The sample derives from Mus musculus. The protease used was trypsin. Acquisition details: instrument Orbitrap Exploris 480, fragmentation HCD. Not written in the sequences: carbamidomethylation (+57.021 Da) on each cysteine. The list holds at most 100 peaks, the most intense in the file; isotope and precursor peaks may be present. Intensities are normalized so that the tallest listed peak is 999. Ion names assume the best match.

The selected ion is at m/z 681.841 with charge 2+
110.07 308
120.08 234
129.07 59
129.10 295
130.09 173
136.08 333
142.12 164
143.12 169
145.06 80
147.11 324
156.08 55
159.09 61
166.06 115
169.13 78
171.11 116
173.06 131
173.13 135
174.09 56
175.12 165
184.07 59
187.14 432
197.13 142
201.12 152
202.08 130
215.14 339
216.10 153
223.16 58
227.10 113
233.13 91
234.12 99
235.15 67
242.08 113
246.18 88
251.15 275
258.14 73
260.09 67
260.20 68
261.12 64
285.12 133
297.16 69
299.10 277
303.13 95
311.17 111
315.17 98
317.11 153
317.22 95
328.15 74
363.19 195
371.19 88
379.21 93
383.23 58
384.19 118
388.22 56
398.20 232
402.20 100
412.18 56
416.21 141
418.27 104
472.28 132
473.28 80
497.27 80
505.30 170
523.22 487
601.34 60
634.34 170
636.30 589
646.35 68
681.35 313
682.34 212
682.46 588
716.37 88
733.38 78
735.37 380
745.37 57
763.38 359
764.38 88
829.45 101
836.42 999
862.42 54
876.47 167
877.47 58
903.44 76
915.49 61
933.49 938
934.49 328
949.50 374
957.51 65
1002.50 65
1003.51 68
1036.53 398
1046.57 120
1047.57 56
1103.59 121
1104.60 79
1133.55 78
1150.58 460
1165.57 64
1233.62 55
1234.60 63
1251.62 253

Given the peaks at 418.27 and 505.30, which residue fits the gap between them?
Observed 87.03, residue mass 87.03, matched to serine (S).

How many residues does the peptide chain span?
Number of residues: 14.

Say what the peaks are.
y(1)-H2O 129.10; y(1)-NH3 130.09; a(2) 145.06; y(1) 147.11; b(2) 173.06; int GSG-H2O 184.07; int GSG 202.08; b(3)-H2O 242.08; int SGL 258.14; b(3) 260.09; y(2) 260.20; b(4)-H2O 299.10; int GSGL 315.17; b(4) 317.11; y(3) 317.22; b(5)-H2O 412.18; y(4) 418.27; y(5) 505.30; y(6) 634.34; y(7)-H2O 745.37; y(7) 763.38; y(7) iso1 764.38; y(8) 876.47; y(8) iso1 877.47; y(9) 933.49; y(9) iso1 934.49; y(10) 1046.57; y(10) iso1 1047.57; y(11) 1103.59; y(11) iso1 1104.60

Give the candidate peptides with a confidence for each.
{"DGSGLGLEESTGLK": 0.99}

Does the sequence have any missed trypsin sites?
None were missed.